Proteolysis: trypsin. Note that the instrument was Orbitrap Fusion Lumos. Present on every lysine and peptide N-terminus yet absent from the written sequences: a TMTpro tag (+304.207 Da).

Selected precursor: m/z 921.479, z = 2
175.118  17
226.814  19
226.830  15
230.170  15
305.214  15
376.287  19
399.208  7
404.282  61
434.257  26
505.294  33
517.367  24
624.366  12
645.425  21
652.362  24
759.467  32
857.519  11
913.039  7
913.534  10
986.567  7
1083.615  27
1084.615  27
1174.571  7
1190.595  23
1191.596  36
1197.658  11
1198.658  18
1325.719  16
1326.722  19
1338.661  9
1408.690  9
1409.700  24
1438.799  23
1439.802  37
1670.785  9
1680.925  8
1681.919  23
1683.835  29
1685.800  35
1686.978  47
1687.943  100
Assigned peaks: {"y(1)+ +R": 175.118, "y(3)+ +HS": 399.208, "y(10)+": 1190.595, "y(12)+ +AF": 1408.690, "b(1)+ +E": 434.257, "b(2)+ +A": 505.294, "b(3)+ +F": 652.362, "a(3)+": 624.366, "whole tag": 305.214}
Peptide call: EAFPGDVFYLHSR
Match confidence: 0.90
PTMs: only the fixed ones
Calculated mass: 1840.9433 Da
Bond coverage: 5 of 12
Measured neutral mass: 1840.943 Da
Residues whose order the peaks leave open: P4-L10, H11-S12
Apparently also in the isolation window: VIQNPELSLAGGAIR (2+, m/z 921.54): b(2)+ 517.367, b(3)+ 645.425, b(4)+ 759.467, y(9)+ 857.519, y(10)+ 986.567, y(11)+ 1083.615, y(12)+ 1197.658, y(13)+ 1325.719, y(14)+ 1438.799